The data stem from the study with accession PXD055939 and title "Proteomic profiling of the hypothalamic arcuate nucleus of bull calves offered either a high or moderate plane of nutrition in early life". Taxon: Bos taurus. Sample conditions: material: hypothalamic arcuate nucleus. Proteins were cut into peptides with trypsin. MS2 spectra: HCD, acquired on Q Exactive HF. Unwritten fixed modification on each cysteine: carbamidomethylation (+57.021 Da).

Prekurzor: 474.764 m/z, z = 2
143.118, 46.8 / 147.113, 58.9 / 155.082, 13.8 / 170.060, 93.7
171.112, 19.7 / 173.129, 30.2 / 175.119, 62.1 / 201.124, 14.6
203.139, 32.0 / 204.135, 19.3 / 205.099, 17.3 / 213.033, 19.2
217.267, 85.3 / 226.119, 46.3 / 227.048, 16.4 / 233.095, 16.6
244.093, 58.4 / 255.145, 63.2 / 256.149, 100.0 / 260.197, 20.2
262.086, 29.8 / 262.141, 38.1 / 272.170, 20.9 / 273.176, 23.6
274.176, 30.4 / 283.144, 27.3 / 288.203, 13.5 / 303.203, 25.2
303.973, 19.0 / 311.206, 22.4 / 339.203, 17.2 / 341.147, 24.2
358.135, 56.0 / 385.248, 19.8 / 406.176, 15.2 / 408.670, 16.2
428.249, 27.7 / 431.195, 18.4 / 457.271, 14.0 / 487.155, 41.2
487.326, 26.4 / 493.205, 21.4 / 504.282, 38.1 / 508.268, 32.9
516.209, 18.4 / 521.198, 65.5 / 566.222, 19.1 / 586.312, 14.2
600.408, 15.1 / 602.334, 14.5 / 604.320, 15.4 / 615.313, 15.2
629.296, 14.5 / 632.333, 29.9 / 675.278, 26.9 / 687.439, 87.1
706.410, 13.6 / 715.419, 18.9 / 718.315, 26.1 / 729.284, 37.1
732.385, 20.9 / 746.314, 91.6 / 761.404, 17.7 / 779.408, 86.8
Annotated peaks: y_1 = 147.113; y_2 = 204.135; b_2 = 262.086; y_3 = 303.203; y_5 = 487.326; y_6 = 600.408; y_7 = 687.439
Peptide call: TCSIALVGK (fairly confident)
Molecular formula: C40H73N11O13S
Theoretical neutral mass: 947.5110 Da
Bonds covered: 6 of 8
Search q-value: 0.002
Neutral mass: 947.513 Da